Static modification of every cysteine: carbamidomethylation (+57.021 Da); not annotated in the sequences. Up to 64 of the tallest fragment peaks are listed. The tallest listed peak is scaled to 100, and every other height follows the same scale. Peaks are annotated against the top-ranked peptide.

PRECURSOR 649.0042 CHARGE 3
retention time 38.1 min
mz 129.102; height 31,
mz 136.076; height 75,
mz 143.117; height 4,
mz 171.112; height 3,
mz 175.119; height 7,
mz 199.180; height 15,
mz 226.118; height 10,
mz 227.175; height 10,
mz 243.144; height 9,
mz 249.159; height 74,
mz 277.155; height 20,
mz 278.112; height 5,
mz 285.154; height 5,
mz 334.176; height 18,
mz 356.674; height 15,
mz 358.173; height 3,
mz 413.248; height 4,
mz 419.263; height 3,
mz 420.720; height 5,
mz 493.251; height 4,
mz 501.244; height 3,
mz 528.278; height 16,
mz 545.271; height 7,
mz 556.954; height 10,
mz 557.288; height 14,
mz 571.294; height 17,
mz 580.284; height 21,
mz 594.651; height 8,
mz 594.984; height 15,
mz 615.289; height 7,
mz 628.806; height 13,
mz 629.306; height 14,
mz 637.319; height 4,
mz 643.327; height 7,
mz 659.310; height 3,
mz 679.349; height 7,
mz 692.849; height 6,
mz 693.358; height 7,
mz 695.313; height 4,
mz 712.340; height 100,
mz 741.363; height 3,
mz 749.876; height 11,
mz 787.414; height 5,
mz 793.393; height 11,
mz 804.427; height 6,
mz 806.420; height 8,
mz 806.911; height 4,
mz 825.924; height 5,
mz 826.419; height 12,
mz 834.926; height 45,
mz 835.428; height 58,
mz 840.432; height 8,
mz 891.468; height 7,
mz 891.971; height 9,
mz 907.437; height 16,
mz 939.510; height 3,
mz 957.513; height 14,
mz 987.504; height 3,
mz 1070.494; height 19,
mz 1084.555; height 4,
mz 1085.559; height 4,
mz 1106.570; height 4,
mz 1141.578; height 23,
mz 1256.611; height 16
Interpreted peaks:
175.119,y1 +R
501.244,y3 +YY
615.289,y4 +N
712.340,y5 +P
356.674,y5²⁺
840.432,y6 +K
420.720,y6²⁺
987.504,y7 +F
1084.555,y8 +P
1141.578,y9 +G
571.294,y9²⁺
1256.611,y10 +N[Deamidated]
628.806,y10²⁺
692.849,y11²⁺ +K
749.876,y12²⁺ +N
806.420,y13²⁺ +L
834.926,y14²⁺ +G
556.954,y14³⁺
891.468,y15²⁺ +L
594.651,y15³⁺
277.155,b2 +YL
334.176,b3 +G
804.427,b7
695.313,y5-NH3
741.363,y12-NH3²⁺
826.419,y14-NH3²⁺
249.159,a2
643.327,p-NH3³⁺
143.117,LG-CO internal
171.112,LG internal
243.144,NK internal
278.112,NY internal
285.154,GLN internal
358.173,NKN[Deamidated] internal
413.248,GLNK internal
136.076,Y immonium
557.288,y14³⁺ isotope
594.984,y15³⁺ isotope
629.306,y10²⁺ isotope
835.428,y14²⁺ isotope
891.971,y15²⁺ isotope
1085.559,y8 isotope
Call: YLGLNKN[Deamidated]GPFKPNYYR - 0.99
Mods: deamidation on N7
Formula: C92H133N23O24
Monoisotopic mass: 1943.9894 Da
Bond coverage: 14 of 15

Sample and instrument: Sample species: Homo sapiens. Proteolysis was carried out with trypsin. Method used for fragmentation: HCD.